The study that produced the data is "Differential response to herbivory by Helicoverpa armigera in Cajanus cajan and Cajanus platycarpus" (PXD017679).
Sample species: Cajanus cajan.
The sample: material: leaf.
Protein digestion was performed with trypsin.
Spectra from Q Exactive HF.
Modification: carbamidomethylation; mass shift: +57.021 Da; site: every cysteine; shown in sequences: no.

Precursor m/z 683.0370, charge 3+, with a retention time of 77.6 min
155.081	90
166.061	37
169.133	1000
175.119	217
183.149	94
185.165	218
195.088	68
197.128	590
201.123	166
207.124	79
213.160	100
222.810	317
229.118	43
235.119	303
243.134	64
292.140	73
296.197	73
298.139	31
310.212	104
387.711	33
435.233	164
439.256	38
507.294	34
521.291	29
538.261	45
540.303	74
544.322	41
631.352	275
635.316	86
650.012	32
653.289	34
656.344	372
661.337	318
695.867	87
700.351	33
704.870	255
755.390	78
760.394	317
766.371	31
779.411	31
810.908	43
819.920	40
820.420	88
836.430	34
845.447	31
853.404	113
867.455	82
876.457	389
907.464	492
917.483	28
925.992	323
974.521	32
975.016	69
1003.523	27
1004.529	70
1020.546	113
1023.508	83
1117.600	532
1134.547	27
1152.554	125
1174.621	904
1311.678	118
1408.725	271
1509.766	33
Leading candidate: unassigned
Observed mass: 2046.089 Da